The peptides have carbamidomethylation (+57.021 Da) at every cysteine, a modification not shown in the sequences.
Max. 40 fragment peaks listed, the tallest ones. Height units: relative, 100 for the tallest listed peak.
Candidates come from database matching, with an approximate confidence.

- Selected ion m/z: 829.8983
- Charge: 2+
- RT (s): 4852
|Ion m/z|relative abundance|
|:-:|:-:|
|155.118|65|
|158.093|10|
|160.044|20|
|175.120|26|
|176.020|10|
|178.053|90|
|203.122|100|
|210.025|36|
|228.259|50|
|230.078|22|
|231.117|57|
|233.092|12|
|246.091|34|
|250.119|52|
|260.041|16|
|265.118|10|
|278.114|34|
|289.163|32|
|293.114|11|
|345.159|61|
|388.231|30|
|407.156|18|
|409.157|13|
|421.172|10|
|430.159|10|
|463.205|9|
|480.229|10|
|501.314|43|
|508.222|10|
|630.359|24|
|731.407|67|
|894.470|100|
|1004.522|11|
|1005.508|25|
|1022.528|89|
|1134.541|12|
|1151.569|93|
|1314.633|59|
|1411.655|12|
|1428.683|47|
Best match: VMNYEQYTELVNR
Estimated confidence: 99%
Mods: none
Molecular formula: C72H111N19O24S
Monoisotopic mass: 1657.7770 Da
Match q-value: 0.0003
Measured neutral mass: 1657.782 Da
Order not shown by the fragments: V1-M2
Peak identities: 158.093 -> y1-NH3, 175.120 -> y1, 203.122 -> a2, 231.117 -> b2, 246.091 -> internal MN, 250.119 -> internal NY-CO, 265.118 -> internal YT, 278.114 -> internal NY, 289.163 -> y2, 293.114 -> internal YE, 345.159 -> b3, 388.231 -> y3, 407.156 -> internal NYE, 409.157 -> internal MNY, 421.172 -> internal YEQ, 480.229 -> a4, 501.314 -> y4, 508.222 -> b4, 630.359 -> y5, 731.407 -> y6, 894.470 -> y7, 1004.522 -> y8-H2O, 1005.508 -> y8-NH3, 1022.528 -> y8, 1134.541 -> y9-NH3, 1151.569 -> y9, 1314.633 -> y10, 1411.655 -> y11-NH3, 1428.683 -> y11

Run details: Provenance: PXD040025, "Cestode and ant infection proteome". The sample was obtained from Temnothorax nylanderi. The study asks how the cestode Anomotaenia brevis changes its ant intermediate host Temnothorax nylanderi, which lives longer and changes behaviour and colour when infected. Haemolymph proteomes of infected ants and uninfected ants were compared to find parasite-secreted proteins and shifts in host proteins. enzyme=trypsin. The instrument was Q Exactive HF, and the fragmentation method was HCD.